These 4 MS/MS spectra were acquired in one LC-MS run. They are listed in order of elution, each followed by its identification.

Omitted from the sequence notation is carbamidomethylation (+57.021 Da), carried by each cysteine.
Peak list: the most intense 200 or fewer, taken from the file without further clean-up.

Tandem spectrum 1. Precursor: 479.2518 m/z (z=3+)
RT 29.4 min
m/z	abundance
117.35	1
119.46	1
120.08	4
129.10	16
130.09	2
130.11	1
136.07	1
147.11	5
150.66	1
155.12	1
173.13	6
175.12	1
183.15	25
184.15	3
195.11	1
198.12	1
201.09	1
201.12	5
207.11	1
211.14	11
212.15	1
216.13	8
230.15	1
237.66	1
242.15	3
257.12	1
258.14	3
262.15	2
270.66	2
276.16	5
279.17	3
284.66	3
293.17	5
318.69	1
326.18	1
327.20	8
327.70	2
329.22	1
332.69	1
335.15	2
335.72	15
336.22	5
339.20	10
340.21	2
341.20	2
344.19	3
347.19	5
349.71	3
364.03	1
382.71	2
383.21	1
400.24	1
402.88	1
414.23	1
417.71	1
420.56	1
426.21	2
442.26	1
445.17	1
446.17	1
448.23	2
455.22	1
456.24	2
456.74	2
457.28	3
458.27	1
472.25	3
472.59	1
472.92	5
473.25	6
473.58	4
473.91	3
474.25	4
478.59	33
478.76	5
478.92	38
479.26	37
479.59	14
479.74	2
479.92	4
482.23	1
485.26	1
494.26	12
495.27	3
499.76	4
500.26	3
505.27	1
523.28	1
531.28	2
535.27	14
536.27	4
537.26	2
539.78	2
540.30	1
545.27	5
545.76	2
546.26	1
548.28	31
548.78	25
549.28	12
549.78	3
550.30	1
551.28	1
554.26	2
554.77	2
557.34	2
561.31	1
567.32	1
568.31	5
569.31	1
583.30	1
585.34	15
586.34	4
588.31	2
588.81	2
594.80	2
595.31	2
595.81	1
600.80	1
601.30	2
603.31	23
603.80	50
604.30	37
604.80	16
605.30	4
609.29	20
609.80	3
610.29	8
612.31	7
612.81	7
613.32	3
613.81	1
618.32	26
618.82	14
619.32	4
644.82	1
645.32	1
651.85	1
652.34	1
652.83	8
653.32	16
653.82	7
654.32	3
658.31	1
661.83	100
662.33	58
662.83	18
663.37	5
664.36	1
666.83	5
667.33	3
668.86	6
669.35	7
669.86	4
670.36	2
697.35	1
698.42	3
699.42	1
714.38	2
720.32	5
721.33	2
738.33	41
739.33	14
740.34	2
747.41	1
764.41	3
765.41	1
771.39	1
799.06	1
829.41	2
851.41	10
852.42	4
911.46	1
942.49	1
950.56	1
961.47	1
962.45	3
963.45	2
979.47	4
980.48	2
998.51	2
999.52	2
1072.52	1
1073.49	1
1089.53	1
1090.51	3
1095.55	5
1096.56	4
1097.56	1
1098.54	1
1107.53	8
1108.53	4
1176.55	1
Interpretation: LSKQQIEDFAEK
Match probability: 99%
Not ruled out: none
Identified fragments:
m/z 120.08: immonium F
m/z 129.10: y1-H2O
m/z 130.09: y1-NH3
m/z 130.11: y1-H2O isotope
m/z 147.11: y1
m/z 173.13: a2
m/z 198.12: int SK-H2O
m/z 201.09: int AE
m/z 201.12: b2
m/z 216.13: int SK
m/z 242.15: int QI
m/z 257.12: int QQ
m/z 258.14: y2-H2O
m/z 276.16: y2
m/z 284.66: b5-NH3²⁺
m/z 293.17: b5²⁺
m/z 326.18: int SKQ-H2O
m/z 329.22: b3
m/z 341.20: b6-NH3²⁺
m/z 344.19: int SKQ
m/z 347.19: y3
m/z 349.71: b6²⁺
m/z 426.21: y7²⁺
m/z 457.28: b4
m/z 472.25: int SKQQ
m/z 473.25: precursor-H2O³⁺
m/z 473.58: precursor-NH3³⁺
m/z 473.91: precursor-NH3³⁺ isotope
m/z 494.26: y4
m/z 495.27: y4 isotope
m/z 545.27: y9-H2O²⁺
m/z 545.76: y9-NH3²⁺
m/z 546.26: y9-NH3²⁺ isotope
m/z 554.26: y9²⁺
m/z 557.34: a5
m/z 568.31: b5-NH3
m/z 569.31: b5-NH3 isotope
m/z 585.34: b5
m/z 586.34: b5 isotope
m/z 609.29: y5
m/z 609.80: y10-NH3²⁺
m/z 610.29: y5 isotope
m/z 618.32: y10²⁺
m/z 618.82: y10²⁺ isotope
m/z 619.32: y10²⁺ 2nd isotope
m/z 645.32: b11²⁺
m/z 652.83: y11-H2O²⁺
m/z 653.32: y11-NH3²⁺
m/z 653.82: y11-NH3²⁺ isotope
m/z 654.32: y11-NH3²⁺ 2nd isotope
m/z 661.83: y11²⁺
m/z 662.33: y11²⁺ isotope
m/z 662.83: y11²⁺ 2nd isotope
m/z 698.42: b6
m/z 699.42: b6 isotope
m/z 720.32: y6-H2O
m/z 721.33: y6-H2O isotope
m/z 738.33: y6
m/z 739.33: y6 isotope
m/z 851.41: y7
m/z 852.42: y7 isotope
m/z 942.49: b8
m/z 961.47: y8-H2O
m/z 962.45: y8-NH3
m/z 963.45: y8-NH3 isotope
m/z 979.47: y8
m/z 980.48: y8 isotope
m/z 1089.53: y9-H2O
m/z 1090.51: y9-NH3
m/z 1107.53: y9
m/z 1108.53: y9 isotope

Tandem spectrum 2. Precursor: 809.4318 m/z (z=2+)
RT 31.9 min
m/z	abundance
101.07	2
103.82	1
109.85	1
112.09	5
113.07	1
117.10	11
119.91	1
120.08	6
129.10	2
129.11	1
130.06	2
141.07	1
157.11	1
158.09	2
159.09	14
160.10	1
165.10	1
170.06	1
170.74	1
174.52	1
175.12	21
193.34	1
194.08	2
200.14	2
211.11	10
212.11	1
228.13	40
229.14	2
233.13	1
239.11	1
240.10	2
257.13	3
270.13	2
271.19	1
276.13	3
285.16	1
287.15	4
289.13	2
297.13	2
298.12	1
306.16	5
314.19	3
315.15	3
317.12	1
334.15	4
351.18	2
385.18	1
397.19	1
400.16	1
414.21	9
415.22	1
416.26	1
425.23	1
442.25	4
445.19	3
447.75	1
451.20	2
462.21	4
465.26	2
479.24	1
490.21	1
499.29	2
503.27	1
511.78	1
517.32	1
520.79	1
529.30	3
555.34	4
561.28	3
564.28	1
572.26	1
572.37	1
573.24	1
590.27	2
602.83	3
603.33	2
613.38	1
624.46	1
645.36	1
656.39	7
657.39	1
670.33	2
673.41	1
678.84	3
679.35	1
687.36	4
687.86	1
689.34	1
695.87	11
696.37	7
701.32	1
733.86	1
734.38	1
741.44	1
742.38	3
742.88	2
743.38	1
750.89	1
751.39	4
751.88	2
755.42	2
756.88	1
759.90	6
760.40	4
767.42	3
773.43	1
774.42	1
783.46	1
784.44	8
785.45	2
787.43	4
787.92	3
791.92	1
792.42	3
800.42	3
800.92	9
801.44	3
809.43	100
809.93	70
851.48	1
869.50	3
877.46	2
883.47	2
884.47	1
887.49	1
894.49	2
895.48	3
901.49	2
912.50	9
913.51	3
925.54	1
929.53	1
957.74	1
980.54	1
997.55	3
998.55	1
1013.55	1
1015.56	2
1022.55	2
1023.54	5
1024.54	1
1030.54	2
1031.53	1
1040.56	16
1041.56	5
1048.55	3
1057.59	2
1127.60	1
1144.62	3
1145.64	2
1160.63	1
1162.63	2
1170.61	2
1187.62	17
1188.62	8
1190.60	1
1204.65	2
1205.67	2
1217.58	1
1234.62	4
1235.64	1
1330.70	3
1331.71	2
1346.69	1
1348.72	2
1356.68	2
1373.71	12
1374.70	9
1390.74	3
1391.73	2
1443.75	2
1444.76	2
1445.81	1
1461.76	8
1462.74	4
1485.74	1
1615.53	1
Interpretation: VQWFQQQTLQRR
Match probability: 99%
Not ruled out: none
Identified fragments:
m/z 101.07: immonium Q
m/z 112.09: immonium R-NH3
m/z 120.08: immonium F
m/z 129.11: immonium R
m/z 157.11: y1-H2O
m/z 158.09: y1-NH3
m/z 159.09: immonium W
m/z 160.10: immonium W isotope
m/z 175.12: y1
m/z 200.14: a2
m/z 211.11: b2-NH3
m/z 212.11: b2-NH3 isotope
m/z 228.13: b2
m/z 229.14: b2 isotope
m/z 257.13: int QQ
m/z 276.13: int FQ
m/z 287.15: int QW-CO
m/z 306.16: int WF-CO
m/z 314.19: y2-NH3
m/z 315.15: int QW
m/z 334.15: int WF
m/z 385.18: int QQQ
m/z 397.19: b3-NH3
m/z 414.21: b3
m/z 415.22: b3 isotope
m/z 442.25: y3-NH3
m/z 462.21: int QWF
m/z 465.26: y7²⁺
m/z 520.79: y8-NH3²⁺
m/z 529.30: y8²⁺
m/z 555.34: y4-NH3
m/z 561.28: b4
m/z 572.37: y4
m/z 590.27: int QWFQ
m/z 602.83: y9²⁺
m/z 603.33: y9²⁺ isotope
m/z 656.39: y5-NH3
m/z 657.39: y5-NH3 isotope
m/z 673.41: y5
m/z 687.36: y10-NH3²⁺
m/z 687.86: y10-NH3²⁺ isotope
m/z 689.34: b5
m/z 695.87: y10²⁺
m/z 696.37: y10²⁺ isotope
m/z 750.89: y11-H2O²⁺
m/z 751.39: y11-NH3²⁺
m/z 759.90: y11²⁺
m/z 760.40: y11²⁺ isotope
m/z 783.46: y6-H2O
m/z 784.44: y6-NH3
m/z 785.45: y6-NH3 isotope
m/z 800.42: precursor-H2O²⁺
m/z 800.92: precursor-NH3²⁺
m/z 809.43: precursor²⁺
m/z 809.93: precursor²⁺ isotope
m/z 912.50: y7-NH3
m/z 913.51: y7-NH3 isotope
m/z 929.53: y7
m/z 1040.56: y8-NH3
m/z 1041.56: y8-NH3 isotope
m/z 1057.59: y8
m/z 1187.62: y9-NH3
m/z 1188.62: y9-NH3 isotope
m/z 1204.65: y9
m/z 1373.71: y10-NH3
m/z 1374.70: y10-NH3 isotope
m/z 1390.74: y10
m/z 1391.73: y10 isotope
m/z 1443.75: b11
m/z 1444.76: b11 isotope

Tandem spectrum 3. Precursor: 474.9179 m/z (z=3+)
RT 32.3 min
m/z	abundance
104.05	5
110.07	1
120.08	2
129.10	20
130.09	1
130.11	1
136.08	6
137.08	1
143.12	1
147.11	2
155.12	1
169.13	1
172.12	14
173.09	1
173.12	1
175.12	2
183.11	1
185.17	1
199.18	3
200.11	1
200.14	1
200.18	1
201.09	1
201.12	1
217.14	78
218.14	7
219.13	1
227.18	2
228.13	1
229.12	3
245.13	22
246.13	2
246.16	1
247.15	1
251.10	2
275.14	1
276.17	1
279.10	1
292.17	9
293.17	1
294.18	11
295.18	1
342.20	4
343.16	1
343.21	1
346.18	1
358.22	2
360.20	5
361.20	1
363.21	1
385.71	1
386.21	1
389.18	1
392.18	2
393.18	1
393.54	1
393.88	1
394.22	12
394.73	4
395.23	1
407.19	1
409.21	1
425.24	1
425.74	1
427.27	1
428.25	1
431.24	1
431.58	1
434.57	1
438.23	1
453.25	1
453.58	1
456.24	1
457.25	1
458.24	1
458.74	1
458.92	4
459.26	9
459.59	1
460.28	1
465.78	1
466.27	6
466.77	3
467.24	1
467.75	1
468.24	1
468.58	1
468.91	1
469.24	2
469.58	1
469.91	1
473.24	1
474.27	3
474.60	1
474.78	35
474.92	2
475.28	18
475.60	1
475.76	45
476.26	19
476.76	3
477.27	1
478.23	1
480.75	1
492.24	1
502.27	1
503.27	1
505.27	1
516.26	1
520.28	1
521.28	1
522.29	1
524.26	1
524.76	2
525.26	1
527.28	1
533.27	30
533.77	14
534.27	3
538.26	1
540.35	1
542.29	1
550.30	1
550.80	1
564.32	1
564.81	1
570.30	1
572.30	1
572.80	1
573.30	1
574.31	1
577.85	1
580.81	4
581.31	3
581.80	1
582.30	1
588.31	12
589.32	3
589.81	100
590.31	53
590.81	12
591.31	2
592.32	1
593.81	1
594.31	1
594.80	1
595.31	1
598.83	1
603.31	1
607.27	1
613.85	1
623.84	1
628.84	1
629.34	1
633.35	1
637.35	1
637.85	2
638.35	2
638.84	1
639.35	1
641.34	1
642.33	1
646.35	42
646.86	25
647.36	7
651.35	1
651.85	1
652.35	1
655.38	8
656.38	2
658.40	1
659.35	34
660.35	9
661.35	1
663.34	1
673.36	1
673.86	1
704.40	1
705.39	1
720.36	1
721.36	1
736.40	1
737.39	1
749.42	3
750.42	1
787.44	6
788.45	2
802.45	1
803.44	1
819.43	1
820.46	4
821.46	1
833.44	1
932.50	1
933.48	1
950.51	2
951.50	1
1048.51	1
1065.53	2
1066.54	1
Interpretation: MLLDYKAEVNAR
Match probability: 99%
Not ruled out: none
Identified fragments:
m/z 104.05: immonium M
m/z 136.08: immonium Y
m/z 137.08: immonium Y isotope
m/z 173.09: int AE-CO
m/z 175.12: y1
m/z 199.18: int LL-CO
m/z 200.14: int KA
m/z 200.18: int LL-CO isotope
m/z 201.09: int AE
m/z 201.12: int LD-CO
m/z 217.14: a2
m/z 218.14: a2 isotope
m/z 227.18: int LL
m/z 229.12: int LD
m/z 245.13: b2
m/z 246.13: b2 isotope
m/z 246.16: y2
m/z 251.10: int DY-CO
m/z 279.10: int DY
m/z 292.17: int YK
m/z 293.17: int YK isotope
m/z 342.20: int LLD
m/z 343.16: int EVN
m/z 358.22: b3
m/z 360.20: y3
m/z 361.20: y3 isotope
m/z 363.21: int YKA
m/z 385.71: y7-NH3²⁺
m/z 386.21: y7-NH3²⁺ isotope
m/z 392.18: int LDY
m/z 393.18: int LDY isotope
m/z 393.54: y10³⁺
m/z 393.88: y10³⁺ isotope
m/z 394.22: y7²⁺
m/z 394.73: y7²⁺ isotope
m/z 395.23: y7²⁺ 2nd isotope
m/z 407.19: int DYK
m/z 428.25: int KAEV
m/z 431.24: y11³⁺
m/z 459.26: y4
m/z 467.24: y8-NH3²⁺
m/z 467.75: y8-NH3²⁺ isotope
m/z 468.91: precursor-H2O³⁺
m/z 469.24: precursor-NH3³⁺
m/z 469.58: precursor-NH3³⁺ isotope
m/z 469.91: precursor-NH3³⁺ 2nd isotope
m/z 473.24: b4
m/z 474.92: precursor³⁺
m/z 492.24: int YKAE
m/z 505.27: int LLDY
m/z 520.28: int LDYK
m/z 521.28: int LDYK isotope
m/z 524.26: y9-H2O²⁺
m/z 524.76: y9-NH3²⁺
m/z 525.26: y9-NH3²⁺ isotope
m/z 533.27: y9²⁺
m/z 533.77: y9²⁺ isotope
m/z 534.27: y9²⁺ 2nd isotope
m/z 570.30: y5-H2O
m/z 580.81: y10-H2O²⁺
m/z 581.31: y10-H2O²⁺ isotope
m/z 581.80: y10-H2O²⁺ 2nd isotope
m/z 582.30: y10-H2O²⁺ 3rd isotope
m/z 588.31: y5
m/z 589.32: y5 isotope
m/z 589.81: y10²⁺
m/z 590.31: y10²⁺ isotope
m/z 590.81: y10²⁺ 2nd isotope
m/z 591.31: y10²⁺ 3rd isotope
m/z 637.35: y11-H2O²⁺
m/z 637.85: y11-NH3²⁺
m/z 638.35: y11-NH3²⁺ isotope
m/z 641.34: y6-H2O
m/z 642.33: y6-NH3
m/z 646.35: y11²⁺
m/z 646.86: y11²⁺ isotope
m/z 647.36: y11²⁺ 2nd isotope
m/z 659.35: y6
m/z 660.35: y6 isotope
m/z 661.35: y6 2nd isotope
m/z 787.44: y7
m/z 788.45: y7 isotope
m/z 932.50: y8-H2O
m/z 933.48: y8-NH3
m/z 950.51: y8
m/z 1048.51: y9-NH3
m/z 1065.53: y9
m/z 1066.54: y9 isotope

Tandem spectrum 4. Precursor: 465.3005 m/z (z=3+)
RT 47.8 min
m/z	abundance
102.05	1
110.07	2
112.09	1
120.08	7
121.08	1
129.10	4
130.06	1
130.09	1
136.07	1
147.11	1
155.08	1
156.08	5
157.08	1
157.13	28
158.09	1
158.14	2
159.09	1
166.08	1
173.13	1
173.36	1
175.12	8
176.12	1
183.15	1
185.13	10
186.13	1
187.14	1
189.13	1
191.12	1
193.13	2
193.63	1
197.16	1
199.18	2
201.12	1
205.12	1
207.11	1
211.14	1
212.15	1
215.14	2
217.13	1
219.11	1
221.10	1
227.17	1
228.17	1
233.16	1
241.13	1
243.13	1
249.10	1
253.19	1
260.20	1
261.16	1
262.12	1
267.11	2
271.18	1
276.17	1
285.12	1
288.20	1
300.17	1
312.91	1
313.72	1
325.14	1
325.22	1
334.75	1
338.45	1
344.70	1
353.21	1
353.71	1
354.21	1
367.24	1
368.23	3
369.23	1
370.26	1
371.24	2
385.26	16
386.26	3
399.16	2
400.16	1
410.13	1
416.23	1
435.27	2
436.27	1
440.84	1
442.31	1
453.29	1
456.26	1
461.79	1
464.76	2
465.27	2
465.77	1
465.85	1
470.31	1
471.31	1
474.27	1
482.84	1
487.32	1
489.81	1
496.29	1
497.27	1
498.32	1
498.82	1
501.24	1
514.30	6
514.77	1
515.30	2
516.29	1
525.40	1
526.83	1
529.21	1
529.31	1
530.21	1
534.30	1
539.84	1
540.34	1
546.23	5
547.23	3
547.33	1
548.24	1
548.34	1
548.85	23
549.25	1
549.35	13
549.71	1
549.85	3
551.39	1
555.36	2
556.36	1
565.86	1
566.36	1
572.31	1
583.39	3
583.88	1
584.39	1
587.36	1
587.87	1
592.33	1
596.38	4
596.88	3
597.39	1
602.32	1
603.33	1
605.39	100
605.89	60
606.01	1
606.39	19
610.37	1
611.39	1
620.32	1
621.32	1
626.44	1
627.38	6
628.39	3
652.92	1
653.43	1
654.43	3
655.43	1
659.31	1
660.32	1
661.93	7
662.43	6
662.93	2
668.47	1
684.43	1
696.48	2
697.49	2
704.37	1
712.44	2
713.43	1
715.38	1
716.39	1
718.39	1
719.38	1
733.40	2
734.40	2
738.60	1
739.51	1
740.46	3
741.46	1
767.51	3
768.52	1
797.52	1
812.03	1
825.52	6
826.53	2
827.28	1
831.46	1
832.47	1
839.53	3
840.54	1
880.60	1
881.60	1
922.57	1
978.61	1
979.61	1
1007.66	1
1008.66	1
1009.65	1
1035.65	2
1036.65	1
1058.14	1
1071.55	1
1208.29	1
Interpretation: ALLTRVLLEPLR
Match probability: 99%
Not ruled out: none
Identified fragments:
m/z 102.05: immonium E
m/z 112.09: immonium R-NH3
m/z 157.13: a2
m/z 158.09: y1-NH3
m/z 158.14: a2 isotope
m/z 175.12: y1
m/z 176.12: y1 isotope
m/z 183.15: int PL-CO
m/z 185.13: b2
m/z 186.13: b2 isotope
m/z 187.14: int LT-CO
m/z 193.13: y3²⁺
m/z 193.63: y3²⁺ isotope
m/z 199.18: int LL-CO
m/z 211.14: int PL
m/z 212.15: int PL isotope
m/z 215.14: int LT
m/z 227.17: int LL
m/z 243.13: int LE
m/z 271.18: y2-NH3
m/z 288.20: y2
m/z 367.24: y3-H2O
m/z 368.23: y3-NH3
m/z 369.23: y3-NH3 isotope
m/z 371.24: int LTR
m/z 385.26: y3
m/z 386.26: y3 isotope
m/z 470.31: int LTRV
m/z 471.31: int LTRV isotope
m/z 489.81: y8-NH3²⁺
m/z 496.29: y4-H2O
m/z 497.27: y4-NH3
m/z 498.32: y8²⁺
m/z 498.82: y8²⁺ isotope
m/z 514.30: y4
m/z 515.30: y4 isotope
m/z 539.84: y9-H2O²⁺
m/z 540.34: y9-H2O²⁺ isotope
m/z 548.85: y9²⁺
m/z 549.35: y9²⁺ isotope
m/z 549.85: y9²⁺ 2nd isotope
m/z 555.36: b5
m/z 556.36: b5 isotope
m/z 596.38: y10-H2O²⁺
m/z 596.88: y10-H2O²⁺ isotope
m/z 597.39: y10-H2O²⁺ 2nd isotope
m/z 605.39: y10²⁺
m/z 605.89: y10²⁺ isotope
m/z 606.39: y10²⁺ 2nd isotope
m/z 627.38: y5
m/z 628.39: y5 isotope
m/z 652.92: y11-H2O²⁺
m/z 653.43: y11-H2O²⁺ isotope
m/z 654.43: b6
m/z 655.43: b6 isotope
m/z 661.93: y11²⁺
m/z 662.43: y11²⁺ isotope
m/z 662.93: y11²⁺ 2nd isotope
m/z 739.51: a7
m/z 740.46: y6
m/z 741.46: y6 isotope
m/z 767.51: b7
m/z 768.52: b7 isotope
m/z 839.53: y7
m/z 840.54: y7 isotope
m/z 880.60: b8
m/z 881.60: b8 isotope
m/z 978.61: y8-NH3
m/z 979.61: y8-NH3 isotope

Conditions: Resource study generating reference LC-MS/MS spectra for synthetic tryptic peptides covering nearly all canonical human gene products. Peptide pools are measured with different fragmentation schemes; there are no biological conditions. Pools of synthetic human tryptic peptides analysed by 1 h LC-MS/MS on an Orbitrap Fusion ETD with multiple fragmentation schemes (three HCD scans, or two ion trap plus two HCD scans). The sample: run type: standard. Peptide fragmentation: HCD. These are synthetic peptides, not a digest.